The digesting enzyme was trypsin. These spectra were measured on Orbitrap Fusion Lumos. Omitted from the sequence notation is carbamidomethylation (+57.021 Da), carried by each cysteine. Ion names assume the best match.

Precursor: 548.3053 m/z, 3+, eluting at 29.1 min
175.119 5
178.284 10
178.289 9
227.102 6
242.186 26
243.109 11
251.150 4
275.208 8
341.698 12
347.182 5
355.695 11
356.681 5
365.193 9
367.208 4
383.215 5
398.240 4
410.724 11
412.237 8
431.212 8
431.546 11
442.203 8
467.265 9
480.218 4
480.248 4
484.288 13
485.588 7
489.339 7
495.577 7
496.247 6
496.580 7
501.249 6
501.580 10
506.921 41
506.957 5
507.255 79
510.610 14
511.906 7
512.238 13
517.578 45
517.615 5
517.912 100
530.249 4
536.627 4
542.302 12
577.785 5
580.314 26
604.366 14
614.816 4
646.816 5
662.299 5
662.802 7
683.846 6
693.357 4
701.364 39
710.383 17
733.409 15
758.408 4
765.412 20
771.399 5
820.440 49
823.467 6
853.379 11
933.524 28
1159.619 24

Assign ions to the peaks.
275.208 = y(2) +KK; 489.339 = y(4) +TI; 604.366 = y(5) +D; 733.409 = y(6) +E; 367.208 = y(6)^2; 820.440 = y(7) +S; 410.724 = y(7)^2; 933.524 = y(8) +L; 467.265 = y(8)^2; 1159.619 = y(10) +PE; 580.314 = y(10)^2; 701.364 = y(12)^2 +NQ; 765.412 = y(13)^2 +K; 510.610 = y(13)^3; 242.186 = b(2) +LK; 484.288 = b(4) +NQ; 710.383 = b(6) +PE; 355.695 = b(6)^2; 823.467 = b(7) +L; 412.237 = b(7)^2; 577.785 = b(10)^2 +SED; 693.357 = b(6)-NH3; 347.182 = b(6)-NH3^2; 542.302 = prec-H2O^3; 227.102 = int(PE); 243.109 = int(NQ)

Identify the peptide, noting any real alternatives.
{"LKNQPELSEDTIKK": 0.99}